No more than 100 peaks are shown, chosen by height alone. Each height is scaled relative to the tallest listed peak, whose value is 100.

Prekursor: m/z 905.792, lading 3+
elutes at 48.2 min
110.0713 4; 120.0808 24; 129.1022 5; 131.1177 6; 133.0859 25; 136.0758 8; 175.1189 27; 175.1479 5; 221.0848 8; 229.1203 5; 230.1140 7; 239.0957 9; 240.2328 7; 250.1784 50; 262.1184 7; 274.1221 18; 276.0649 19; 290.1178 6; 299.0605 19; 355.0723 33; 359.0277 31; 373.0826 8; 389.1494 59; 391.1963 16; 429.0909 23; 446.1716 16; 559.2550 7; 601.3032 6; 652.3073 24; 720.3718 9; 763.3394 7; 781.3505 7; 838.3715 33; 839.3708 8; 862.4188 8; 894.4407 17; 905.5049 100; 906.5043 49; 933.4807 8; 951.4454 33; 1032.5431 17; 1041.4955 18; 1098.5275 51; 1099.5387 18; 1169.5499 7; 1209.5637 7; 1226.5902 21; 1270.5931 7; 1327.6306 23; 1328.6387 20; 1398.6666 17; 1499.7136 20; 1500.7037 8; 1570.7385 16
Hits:
- LC[Carbamidomethyl]DLVGFGVAIATATQFIE[Carbamidomethyl]NFSER - 75%
Labelled peaks:
ion	m/z
imm(F)	120.0808
y1	175.1189
int DL	229.1203
int TQ	230.1140
int NF	262.1184
b2	274.1221
int C[Carbamidomethyl]D	276.0649
b3	389.1494
y3	391.1963
b5	601.3032
y5	652.3073
y6	838.3715
y6 M+1	839.3708
b8	862.4188
y7	951.4454
y8	1098.5275
y8 M+1	1099.5387
y9-NH3	1209.5637
y9	1226.5902
y10	1327.6306
y10 M+1	1328.6387
y11	1398.6666
y12	1499.7136
y13	1570.7385

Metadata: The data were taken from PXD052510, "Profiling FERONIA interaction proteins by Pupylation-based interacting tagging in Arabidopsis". The sample analysed here came from Arabidopsis thaliana. The study profiles proteins interacting with the receptor kinase FERONIA in Arabidopsis using pupylation-based proximity tagging (PUP-IT) with FLAG-PupE enrichment. Protoplasts transiently expressing FER-PafA (or PafA alone) and seedlings or flowers of an estradiol-inducible PUP-IT FER transgenic line (estradiol versus DMSO) were analysed in triplicate. Anti-FLAG immunoprecipitation of pupylated proteins, SDS-PAGE, in-gel trypsin digestion, C18 tip cleanup; Easy-nLC 1200 C18 42-min gradient, Orbitrap Fusion Lumos DDA, label-free quantification in Proteome Discoverer 2.2. Sample details: strain: Col-0; extract: anti-FLAG immunoprecipitation of pupylated proteins. Digestion was done with trypsin. The instrument in this experiment was Orbitrap Fusion Lumos; ions were fragmented by HCD.